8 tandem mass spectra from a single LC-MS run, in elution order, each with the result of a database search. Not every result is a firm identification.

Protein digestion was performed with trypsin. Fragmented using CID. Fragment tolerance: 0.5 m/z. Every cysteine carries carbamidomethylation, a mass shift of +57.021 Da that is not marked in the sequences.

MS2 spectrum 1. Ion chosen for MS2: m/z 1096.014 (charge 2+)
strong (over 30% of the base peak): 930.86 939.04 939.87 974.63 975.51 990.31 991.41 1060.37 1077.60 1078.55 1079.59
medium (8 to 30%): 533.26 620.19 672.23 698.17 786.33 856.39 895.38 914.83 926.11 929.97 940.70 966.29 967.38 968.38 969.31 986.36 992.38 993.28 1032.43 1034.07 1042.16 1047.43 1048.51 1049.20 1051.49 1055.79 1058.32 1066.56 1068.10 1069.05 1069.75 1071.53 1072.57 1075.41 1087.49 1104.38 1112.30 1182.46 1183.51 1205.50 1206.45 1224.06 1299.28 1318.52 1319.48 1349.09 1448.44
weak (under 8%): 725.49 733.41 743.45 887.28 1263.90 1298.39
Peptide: EIAPSNMELNTPCLSTEQR via the M+1 peak, 98%
Intensity explained: 36%
Observed mass: 2190.013 Da (M+1 peak)
Assignments: 533.26 = y4 | 620.19 = y5 | 725.49 = b7-H2O | 733.41 = y6 | 743.45 = b7 | 939.04 = y16 2+ | 974.63 = y17 2+ | 990.31 = y8 | 991.41 = y8 13C | 1182.46 = b11-H2O | 1183.51 = b11-NH3 | 1205.50 = y10 | 1206.45 = y10 13C | 1318.52 = y11 | 1319.48 = y11 13C

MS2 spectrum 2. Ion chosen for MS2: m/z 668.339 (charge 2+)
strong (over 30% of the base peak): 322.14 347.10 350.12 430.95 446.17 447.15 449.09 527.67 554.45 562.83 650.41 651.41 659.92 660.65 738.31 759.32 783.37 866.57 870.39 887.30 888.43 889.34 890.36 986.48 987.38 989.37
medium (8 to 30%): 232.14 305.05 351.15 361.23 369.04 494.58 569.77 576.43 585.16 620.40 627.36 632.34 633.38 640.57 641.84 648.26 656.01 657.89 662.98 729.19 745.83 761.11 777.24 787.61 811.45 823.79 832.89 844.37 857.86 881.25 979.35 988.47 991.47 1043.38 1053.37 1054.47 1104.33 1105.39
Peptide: WYVQAELVN(+0.98)GR, 99%
Intensity explained: 35%
Observed mass: 1334.663 Da
Assignments: 232.14 = y2 | 322.14 = a2 | 347.10 = y3 | 350.12 = b2 | 446.17 = y4 | 449.09 = b3 | 648.26 = b5 | 759.32 = y7 | 777.24 = b6 | 887.30 = y8 | 888.43 = y8 13C | 890.36 = b7 | 986.48 = y9 | 987.38 = y9 13C | 989.37 = b8 | 1104.33 = b9

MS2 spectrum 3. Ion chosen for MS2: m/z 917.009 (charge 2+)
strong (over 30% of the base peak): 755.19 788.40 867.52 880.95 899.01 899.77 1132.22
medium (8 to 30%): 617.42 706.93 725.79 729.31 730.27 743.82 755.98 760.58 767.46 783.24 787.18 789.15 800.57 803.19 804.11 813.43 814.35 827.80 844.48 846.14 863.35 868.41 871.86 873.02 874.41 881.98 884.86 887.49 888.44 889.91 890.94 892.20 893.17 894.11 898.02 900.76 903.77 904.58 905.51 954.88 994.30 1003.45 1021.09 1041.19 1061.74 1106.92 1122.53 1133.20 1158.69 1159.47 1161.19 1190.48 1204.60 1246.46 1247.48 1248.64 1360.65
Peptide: VPLYIGSVEEVEKLEK via the M+1 peak, 45% / other, 55%
Observed mass: 1832.003 Da (M+1 peak)
Assignments: 730.27 = b7 | 874.41 = y7 | 1003.45 = y8 | 1246.46 = y11

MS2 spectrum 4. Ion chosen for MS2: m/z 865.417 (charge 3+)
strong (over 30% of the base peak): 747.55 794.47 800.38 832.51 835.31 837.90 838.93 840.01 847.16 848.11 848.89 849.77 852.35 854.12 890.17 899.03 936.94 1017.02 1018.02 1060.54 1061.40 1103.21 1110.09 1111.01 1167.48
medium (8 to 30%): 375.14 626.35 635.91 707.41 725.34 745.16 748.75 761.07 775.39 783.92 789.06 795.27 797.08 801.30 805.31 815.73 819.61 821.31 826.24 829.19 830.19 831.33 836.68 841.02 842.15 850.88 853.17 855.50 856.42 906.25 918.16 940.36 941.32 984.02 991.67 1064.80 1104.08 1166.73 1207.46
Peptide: FNIVSPGADMTIYFPYSEETRR via the M+1 peak, 65% / FN(+0.98)IVSPGADMTIYFPYSEETRR, 5% / other, 30%
A deamidated peptide is hard to tell from a heavier isotope of the unmodified one.
Observed mass: 2593.229 Da (M+1 peak)
Assignments (top candidate): 375.14 = b3 | 847.16 = y13 2+ | 940.36 = y7 | 1017.02 = y17 2+ or b18 2+ | 1060.54 = y18 2+ | 1110.09 = y19 2+ | 1166.73 = y20 2+

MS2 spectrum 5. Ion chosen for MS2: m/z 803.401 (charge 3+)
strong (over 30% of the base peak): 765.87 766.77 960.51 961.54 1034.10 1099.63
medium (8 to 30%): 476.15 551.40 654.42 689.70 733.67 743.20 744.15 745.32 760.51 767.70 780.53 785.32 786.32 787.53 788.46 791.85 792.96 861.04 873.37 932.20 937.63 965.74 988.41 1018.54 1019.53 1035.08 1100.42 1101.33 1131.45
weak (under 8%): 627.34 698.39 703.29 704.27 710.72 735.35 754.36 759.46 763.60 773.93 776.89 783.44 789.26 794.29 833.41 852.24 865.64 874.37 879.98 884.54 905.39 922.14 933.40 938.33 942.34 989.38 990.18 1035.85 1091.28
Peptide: LPMFGCTDASQVLNELQ(+0.98)EVKK, 75% / LPMFGCTDASQVLN(+0.98)ELQEVKK, 20%
The doubt is over which residue is modified.
Observed mass: 2407.181 Da
Assignments (top candidate): 551.40 = y9 2+ | 654.42 = b12 2+ | 689.70 = y18 3+ | 710.72 = b13 2+ | 765.87 = y20 3+ | 922.14 = b8 | 932.20 = y16 2+ | 960.51 = y17 2+ | 988.41 = y8 | 989.38 = y8 13C | 1034.10 = y18 2+ | 1099.63 = y19 2+ | 1131.45 = b20 2+

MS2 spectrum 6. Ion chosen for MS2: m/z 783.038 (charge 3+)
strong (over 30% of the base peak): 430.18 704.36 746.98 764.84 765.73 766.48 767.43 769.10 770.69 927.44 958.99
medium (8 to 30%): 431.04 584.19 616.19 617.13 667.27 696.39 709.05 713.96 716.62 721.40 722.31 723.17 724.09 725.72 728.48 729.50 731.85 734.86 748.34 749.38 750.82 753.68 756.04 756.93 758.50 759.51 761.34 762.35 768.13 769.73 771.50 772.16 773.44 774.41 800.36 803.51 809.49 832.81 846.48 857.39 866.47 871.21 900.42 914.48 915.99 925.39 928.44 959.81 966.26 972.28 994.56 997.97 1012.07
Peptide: AGDQVLYTSSFFGDELWPADK via the M+1 peak, 55% / other, 45%
Observed mass: 2346.092 Da (M+1 peak)
Assignments: 430.18 = y4 | 431.04 = y4 13C | 584.19 = b6 | 616.19 = y5 | 800.36 = y14 2+ or b15-H2O 2+ | 809.49 = b15 2+ | 958.99 = b17 2+

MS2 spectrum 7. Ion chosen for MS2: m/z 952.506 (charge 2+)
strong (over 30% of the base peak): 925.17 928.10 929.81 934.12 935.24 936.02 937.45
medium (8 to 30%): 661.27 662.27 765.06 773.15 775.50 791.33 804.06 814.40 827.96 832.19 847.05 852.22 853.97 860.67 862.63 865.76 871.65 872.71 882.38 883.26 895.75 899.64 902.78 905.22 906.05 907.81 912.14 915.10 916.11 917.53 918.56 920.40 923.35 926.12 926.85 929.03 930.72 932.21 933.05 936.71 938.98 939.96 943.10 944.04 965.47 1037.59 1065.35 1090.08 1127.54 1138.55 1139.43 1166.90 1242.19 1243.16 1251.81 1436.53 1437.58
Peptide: QLLIN(+0.98)ADGIIESTFSPGK, 20% / TRIGVSSHAAASWRTFR via the M+1 peak, 10% / other, 70%
The evidence is split between these peptides.
Observed mass: 1902.997 Da
Assignments (top candidate): 775.50 = y15 2+ | 852.22 = y8 | 965.47 = y9 | 1436.53 = y14 | 1437.58 = y14 13C

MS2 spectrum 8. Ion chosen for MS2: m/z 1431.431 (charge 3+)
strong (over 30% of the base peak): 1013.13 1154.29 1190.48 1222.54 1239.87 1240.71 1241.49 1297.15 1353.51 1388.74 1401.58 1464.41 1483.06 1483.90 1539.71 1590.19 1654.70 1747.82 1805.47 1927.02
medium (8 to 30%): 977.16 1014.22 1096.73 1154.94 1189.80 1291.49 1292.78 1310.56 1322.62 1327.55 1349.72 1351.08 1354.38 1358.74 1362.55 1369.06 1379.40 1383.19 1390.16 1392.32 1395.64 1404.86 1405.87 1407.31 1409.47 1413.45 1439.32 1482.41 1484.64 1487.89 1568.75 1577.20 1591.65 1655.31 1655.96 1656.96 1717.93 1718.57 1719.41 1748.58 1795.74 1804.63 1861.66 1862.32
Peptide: VLDLENNWETISTAIITANQLTGQLNRPLLLVNADGTNR via the M+1 peak, 90%
Intensity explained: 33%
Observed mass: 4291.271 Da (M+1 peak)
Assignments: 1154.29 = y21 2+ | 1189.80 = y22 2+ | 1297.15 = y24 2+ | 1310.56 = b11-NH3 | 1327.55 = b11 | 1353.51 = y25 2+ | 1388.74 = y26 2+ | 1439.32 = y27 2+ | 1483.06 = y28 2+ | 1539.71 = y29 2+ | 1568.75 = b14-H2O | 1590.19 = y30 2+ | 1654.70 = y31 2+ | 1747.82 = y32 2+ | 1804.63 = y33 2+ | 1861.66 = y34 2+